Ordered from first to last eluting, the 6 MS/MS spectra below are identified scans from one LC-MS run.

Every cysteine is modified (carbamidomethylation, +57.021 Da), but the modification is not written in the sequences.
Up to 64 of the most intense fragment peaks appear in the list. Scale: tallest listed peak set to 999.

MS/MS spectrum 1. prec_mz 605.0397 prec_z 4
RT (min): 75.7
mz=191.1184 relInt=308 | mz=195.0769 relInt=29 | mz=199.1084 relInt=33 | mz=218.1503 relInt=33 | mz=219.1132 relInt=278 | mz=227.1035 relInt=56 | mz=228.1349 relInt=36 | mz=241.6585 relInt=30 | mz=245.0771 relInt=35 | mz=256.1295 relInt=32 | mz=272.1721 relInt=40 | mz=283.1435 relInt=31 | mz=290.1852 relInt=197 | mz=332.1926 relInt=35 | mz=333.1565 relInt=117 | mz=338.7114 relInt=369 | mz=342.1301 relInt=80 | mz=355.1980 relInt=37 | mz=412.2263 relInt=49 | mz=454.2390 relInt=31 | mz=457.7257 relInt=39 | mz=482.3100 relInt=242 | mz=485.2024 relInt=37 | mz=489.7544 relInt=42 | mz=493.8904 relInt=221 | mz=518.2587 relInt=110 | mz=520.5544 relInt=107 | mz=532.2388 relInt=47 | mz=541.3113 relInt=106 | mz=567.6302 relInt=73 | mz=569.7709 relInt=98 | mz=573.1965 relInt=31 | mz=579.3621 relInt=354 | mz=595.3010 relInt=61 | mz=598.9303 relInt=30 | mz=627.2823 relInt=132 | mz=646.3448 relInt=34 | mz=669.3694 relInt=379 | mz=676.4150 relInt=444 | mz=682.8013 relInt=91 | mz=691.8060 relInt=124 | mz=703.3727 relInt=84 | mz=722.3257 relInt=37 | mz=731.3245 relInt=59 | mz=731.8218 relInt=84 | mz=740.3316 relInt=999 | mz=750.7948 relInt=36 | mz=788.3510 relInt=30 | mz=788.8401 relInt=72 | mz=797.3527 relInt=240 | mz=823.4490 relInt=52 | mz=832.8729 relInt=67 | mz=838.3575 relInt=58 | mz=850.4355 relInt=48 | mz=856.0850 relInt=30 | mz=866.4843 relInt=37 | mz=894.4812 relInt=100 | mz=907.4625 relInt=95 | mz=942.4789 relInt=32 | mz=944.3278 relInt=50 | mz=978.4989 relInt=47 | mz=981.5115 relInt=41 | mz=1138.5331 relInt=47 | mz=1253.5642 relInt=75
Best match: IVRGDQPGASGDNDDDEPPPLPR
How sure: 0.90
Close rivals: none in contention
PTMs: none | Monoisotopic mass: 2416.1255 Da | Precursor mass error: +1.7 ppm | Source protein: Membrane-associated progesterone receptor component 1 (Pgrmc1, O55022) | Observed mass: 2416.130 Da
Matched peaks: int(EP-CO) (199.1084); int(EP) (227.1035); y4^2 (241.6585); int(DE) (245.0771); y2 (272.1721); y5^2 (290.1852); y6^2 (338.7114); int(DEP) (342.1301); b8^2 (412.2263); y4 (482.3100); int(PGASGD) (485.2024); y9^2 (518.2587); b5 (541.3113); y5 (579.3621); b6 (669.3694); y6 (676.4150); b15-H2O^2 (740.3316); b8 (823.4490); a9 (866.4843); b9 (894.4812); b10 (981.5115)

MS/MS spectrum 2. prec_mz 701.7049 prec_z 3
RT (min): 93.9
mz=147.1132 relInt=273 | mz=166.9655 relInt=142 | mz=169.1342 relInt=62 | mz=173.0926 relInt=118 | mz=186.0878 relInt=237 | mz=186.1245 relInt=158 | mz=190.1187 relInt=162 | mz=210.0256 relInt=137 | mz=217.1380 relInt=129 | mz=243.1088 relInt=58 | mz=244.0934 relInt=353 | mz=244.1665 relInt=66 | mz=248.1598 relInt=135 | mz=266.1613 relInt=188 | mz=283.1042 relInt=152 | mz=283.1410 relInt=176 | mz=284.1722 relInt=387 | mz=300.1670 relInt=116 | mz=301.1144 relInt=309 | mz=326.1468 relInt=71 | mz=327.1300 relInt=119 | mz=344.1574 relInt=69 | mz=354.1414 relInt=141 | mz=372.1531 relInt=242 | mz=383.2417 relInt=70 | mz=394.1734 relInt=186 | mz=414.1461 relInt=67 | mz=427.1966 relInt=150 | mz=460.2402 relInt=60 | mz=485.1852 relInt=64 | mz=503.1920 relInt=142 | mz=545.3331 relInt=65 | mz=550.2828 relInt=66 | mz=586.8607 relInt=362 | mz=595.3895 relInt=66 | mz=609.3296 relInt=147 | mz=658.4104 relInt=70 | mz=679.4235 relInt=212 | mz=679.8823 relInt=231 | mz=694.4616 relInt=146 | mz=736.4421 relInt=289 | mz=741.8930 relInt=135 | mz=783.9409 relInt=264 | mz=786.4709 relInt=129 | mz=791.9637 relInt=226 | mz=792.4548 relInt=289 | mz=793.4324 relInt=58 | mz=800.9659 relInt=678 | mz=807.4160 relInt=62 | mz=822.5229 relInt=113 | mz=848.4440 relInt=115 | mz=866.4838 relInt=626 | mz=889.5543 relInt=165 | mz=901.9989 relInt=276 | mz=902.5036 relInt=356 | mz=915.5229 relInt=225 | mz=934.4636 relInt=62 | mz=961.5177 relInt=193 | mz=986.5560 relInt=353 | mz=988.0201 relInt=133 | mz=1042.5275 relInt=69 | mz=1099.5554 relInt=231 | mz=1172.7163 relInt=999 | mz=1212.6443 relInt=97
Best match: GAGDAMENGKPGPVQVVLVHK
How sure: 0.99
Close rivals: none in contention
PTMs: none | Monoisotopic mass: 2102.0943 Da | Precursor mass error: -0.7 ppm | Source protein: Atlastin-3 (Atl3, Q91YH5) | Observed mass: 2102.093 Da
Matched peaks: y1 (147.1132); b3 (186.0878); int(GK) (186.1245); int(EN) (244.0934); y2-H2O (266.1613); b4-H2O (283.1042); y2 (284.1722); int(NGK) (300.1670); b4 (301.1144); a5 (344.1574); b5-H2O (354.1414); b5 (372.1531); y3 (383.2417); b6-H2O (485.1852); b6 (503.1920); y11^2 (586.8607); y5 (595.3895); y13^2 (679.4235); y6 (694.4616); y14^2 (736.4421); y15-H2O^2 (791.9637); y15-NH3^2 (792.4548); y15^2 (800.9659); y7 (822.5229); y16^2 (866.4838); y17^2 (901.9989); y17^2 13C (902.5036); y19^2 (988.0201); y11 (1172.7163)

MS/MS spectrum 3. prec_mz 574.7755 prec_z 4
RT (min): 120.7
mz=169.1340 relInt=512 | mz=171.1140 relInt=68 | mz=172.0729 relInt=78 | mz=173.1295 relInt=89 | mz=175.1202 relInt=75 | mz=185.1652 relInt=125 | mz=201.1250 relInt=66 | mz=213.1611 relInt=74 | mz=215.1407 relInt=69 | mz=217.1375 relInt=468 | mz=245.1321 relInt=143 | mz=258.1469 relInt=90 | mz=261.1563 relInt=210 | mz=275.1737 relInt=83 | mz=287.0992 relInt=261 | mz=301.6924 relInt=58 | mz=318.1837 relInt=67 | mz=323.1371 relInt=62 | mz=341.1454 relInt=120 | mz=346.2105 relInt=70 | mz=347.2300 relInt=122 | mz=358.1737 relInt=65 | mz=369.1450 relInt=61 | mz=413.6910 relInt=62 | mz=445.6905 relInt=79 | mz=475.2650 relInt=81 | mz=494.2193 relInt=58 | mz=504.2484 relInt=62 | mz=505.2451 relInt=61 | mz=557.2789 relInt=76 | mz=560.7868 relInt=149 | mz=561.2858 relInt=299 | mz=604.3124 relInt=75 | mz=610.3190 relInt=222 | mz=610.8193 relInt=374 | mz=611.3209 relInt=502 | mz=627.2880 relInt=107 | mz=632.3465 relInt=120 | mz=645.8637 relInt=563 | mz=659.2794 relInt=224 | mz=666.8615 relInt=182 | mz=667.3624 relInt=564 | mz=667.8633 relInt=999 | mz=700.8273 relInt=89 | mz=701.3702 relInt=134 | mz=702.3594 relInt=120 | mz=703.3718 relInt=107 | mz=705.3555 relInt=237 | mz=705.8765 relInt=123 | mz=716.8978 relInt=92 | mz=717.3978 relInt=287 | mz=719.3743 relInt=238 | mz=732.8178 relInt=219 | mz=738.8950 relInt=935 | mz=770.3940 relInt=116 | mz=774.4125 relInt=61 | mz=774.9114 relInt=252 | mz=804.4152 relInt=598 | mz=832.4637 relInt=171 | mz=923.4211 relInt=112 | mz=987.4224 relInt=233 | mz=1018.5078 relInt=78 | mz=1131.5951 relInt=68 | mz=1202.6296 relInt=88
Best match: KFIQDSIFGLCPHM[+15.9949]TEDNK
How sure: 0.90
Close rivals: none in contention
PTMs: oxidation on M14 | Monoisotopic mass: 2295.0664 Da | Precursor mass error: +2.8 ppm | Source protein: Protein disulfide-isomerase A3 (Pdia3, P27773) | Observed mass: 2295.073 Da
Matched peaks: y2 (261.1563); y3-H2O (358.1737); y7-CH4SO^2 (413.6910); y7^2 (445.6905); y8^2 (494.2193); y11-CH4SO^2 (627.2880); b5 (632.3465); y11^2 (659.2794); b6-H2O (701.3702); b6-NH3 (702.3594); b6 (719.3743); y12^2 (732.8178); b7 (832.4637); y8-CH4SO (923.4211); y8 (987.4224)

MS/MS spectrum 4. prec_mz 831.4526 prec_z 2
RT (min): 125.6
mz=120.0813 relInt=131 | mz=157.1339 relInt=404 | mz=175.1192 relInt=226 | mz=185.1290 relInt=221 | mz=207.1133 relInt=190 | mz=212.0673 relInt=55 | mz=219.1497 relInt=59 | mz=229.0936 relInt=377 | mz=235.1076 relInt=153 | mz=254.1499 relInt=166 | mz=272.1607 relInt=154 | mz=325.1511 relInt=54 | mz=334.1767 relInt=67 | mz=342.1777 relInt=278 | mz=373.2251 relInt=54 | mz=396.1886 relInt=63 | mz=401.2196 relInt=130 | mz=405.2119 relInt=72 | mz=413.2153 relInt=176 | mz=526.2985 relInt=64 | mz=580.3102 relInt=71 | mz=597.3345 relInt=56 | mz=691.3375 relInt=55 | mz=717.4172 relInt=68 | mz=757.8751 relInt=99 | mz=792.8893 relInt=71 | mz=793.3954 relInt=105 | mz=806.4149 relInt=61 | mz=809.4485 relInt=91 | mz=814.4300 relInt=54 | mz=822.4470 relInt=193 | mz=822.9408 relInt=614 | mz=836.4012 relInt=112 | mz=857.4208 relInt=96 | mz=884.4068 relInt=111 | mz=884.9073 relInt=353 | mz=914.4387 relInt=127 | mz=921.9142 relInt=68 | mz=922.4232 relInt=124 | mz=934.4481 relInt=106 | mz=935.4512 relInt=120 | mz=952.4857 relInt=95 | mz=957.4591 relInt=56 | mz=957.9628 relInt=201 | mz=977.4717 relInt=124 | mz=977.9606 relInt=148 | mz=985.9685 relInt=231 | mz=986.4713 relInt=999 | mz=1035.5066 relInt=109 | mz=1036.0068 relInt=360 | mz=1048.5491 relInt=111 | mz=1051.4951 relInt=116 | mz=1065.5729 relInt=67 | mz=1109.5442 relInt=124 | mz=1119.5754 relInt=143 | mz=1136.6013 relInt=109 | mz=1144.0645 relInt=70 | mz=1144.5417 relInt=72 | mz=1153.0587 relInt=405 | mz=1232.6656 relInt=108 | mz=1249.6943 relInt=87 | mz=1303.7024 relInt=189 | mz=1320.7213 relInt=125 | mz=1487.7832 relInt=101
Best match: NNIALALEVTYRER
How sure: 0.99
Close rivals: none in contention
PTMs: none | Monoisotopic mass: 1660.8897 Da | Precursor mass error: +0.6 ppm | Source protein: ATP synthase peripheral stalk subunit b, mitochondrial (Atp5pb, Q9CQQ7) | Observed mass: 1660.891 Da
Matched peaks: y1 (175.1192); b2-NH3 (212.0673); b2 (229.0936); b3-NH3 (325.1511); b3 (342.1777); b4-NH3 (396.1886); b4 (413.2153); b5 (526.2985); b6-NH3 (580.3102); b6 (597.3345); y12^2 (717.4172); y6-NH3 (806.4149); parent-H2O^2 (822.4470); parent-NH3^2 (822.9408); y7-NH3 (935.4512); y7 (952.4857); y8-NH3 (1048.5491); y8 (1065.5729); y9-NH3 (1119.5754); y9 (1136.6013); y10-NH3 (1232.6656); y10 (1249.6943); y11-NH3 (1303.7024); y11 (1320.7213); b13 (1487.7832)

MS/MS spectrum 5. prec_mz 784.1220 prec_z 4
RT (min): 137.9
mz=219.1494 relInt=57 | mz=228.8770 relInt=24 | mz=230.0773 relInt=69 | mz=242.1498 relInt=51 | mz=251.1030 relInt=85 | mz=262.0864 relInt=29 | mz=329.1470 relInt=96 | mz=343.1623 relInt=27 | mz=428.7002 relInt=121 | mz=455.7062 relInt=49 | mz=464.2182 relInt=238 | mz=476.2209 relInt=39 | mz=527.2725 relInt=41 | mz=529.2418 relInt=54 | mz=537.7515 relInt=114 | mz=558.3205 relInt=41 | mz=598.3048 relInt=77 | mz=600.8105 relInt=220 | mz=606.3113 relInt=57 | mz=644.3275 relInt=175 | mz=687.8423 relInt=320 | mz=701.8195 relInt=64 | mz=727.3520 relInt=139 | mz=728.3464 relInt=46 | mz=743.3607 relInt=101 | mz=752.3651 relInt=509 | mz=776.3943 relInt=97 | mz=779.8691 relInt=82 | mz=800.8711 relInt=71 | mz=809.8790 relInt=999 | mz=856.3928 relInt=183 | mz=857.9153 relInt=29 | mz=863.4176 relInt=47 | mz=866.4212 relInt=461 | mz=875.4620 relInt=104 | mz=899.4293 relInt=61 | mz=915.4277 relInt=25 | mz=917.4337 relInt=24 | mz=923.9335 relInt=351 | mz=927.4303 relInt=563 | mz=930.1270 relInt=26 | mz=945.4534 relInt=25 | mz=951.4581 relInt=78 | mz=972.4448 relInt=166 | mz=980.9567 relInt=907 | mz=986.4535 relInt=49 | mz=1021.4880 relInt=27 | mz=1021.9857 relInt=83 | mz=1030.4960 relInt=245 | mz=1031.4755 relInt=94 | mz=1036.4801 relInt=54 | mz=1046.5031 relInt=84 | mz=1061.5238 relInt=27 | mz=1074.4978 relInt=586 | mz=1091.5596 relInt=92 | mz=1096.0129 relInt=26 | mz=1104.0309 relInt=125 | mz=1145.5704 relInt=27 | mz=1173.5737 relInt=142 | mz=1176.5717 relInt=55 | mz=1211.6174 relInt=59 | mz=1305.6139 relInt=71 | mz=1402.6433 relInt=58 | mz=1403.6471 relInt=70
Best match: ANNRAAEEAFVNDIDESSPGTEWERVAR
How sure: 0.99
Close rivals: none in contention
PTMs: none | Monoisotopic mass: 3132.4497 Da | Precursor mass error: +2.9 ppm | Source protein: Clathrin light chain (Clta, Q6PFA2) | Observed mass: 3132.459 Da
Matched peaks: int(ND) (230.0773); int(VND) (329.1470); int(NDI) (343.1623); b8^2 (428.7002); b9-NH3^2 (455.7062); b9^2 (464.2182); b5 (527.2725); b10-NH3^2 (529.2418); b10^2 (537.7515); b6 (598.3048); y10^2 (600.8105); y11^2 (644.3275); y12^2 (687.8423); b13^2 (701.8195); b7 (727.3520); y13-H2O^2 (743.3607); y13^2 (752.3651); parent-NH3^4 (779.8691); y14-H2O^2 (800.8711); y14^2 (809.8790); b8 (856.3928); y15-NH3^2 (857.9153); y15^2 (866.4212); a9 (899.4293); y16-NH3^2 (915.4277); y16^2 (923.9335); b9 (927.4303); y25^3 (945.4534); y17-NH3^2 (972.4448); y17^2 (980.9567); y27^3 (1021.4880); y18-NH3^2 (1021.9857); y18^2 (1030.4960); a10 (1046.5031); b10 (1074.4978); y19^2 (1104.0309); a11 (1145.5704); b11 (1173.5737); b13 (1402.6433); b13 13C (1403.6471)

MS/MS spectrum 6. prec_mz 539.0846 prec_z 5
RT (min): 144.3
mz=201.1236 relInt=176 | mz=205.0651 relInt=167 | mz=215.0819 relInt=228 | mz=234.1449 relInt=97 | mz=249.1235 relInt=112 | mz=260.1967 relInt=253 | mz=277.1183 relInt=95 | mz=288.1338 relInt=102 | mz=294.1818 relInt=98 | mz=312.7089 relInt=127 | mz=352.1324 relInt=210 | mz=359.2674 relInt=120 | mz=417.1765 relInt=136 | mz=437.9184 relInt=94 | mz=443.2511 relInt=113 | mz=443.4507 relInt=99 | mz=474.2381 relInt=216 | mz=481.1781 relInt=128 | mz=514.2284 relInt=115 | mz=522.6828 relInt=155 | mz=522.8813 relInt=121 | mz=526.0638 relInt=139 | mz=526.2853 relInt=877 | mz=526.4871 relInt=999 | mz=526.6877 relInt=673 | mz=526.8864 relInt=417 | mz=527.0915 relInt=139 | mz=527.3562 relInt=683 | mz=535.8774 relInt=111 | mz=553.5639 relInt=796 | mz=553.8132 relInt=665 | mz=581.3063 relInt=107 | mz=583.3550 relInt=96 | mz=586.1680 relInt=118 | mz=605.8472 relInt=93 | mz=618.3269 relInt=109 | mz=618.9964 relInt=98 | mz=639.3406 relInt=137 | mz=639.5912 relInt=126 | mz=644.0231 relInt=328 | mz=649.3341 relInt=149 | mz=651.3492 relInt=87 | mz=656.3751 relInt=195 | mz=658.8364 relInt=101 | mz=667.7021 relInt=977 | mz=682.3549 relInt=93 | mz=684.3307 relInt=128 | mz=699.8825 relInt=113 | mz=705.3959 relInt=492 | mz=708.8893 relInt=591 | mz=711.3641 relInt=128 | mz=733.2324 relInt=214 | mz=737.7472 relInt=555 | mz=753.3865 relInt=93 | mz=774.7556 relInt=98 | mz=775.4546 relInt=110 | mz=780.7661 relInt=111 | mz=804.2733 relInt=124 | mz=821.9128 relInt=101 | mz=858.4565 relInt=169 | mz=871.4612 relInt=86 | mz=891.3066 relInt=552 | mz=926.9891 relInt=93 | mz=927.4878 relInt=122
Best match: M[+15.9949]GFEPLAYRGLETGSREVVSHVIK
How sure: 0.90
Close rivals: none in contention
PTMs: oxidation on M1 | Monoisotopic mass: 2690.3850 Da | Precursor mass error: +0.6 ppm | Source protein: 4-hydroxyphenylpyruvate dioxygenase (Hpd, P49429) | Observed mass: 2690.387 Da
Matched peaks: b2 (205.0651); y2 (260.1967); b3-CH4SO (288.1338); b3 (352.1324); y3 (359.2674); b4-CH4SO (417.1765); y12^3 (437.9184); b4 (481.1781); b5-CH4SO (514.2284); parent-CH4SO^5 (526.2853); parent-CH4SO^5 13C (526.4871); parent-CH4SO^5 13C2 (526.6877); parent-CH4SO^5 13C3 (526.8864); y5 (583.3550); y11^2 (605.8472); y17^3 (644.0231); y12^2 (656.3751); y18^3 (667.7021); y19^3 (705.3959); y20^3 (737.7472); y21^3 (780.7661)

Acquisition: The sample is from Mus musculus. The sample: material: primary hepatocytes; genotype: liver-specific Cluh knockout. Cleavage enzyme: trypsin. Setup: Q Exactive, HCD.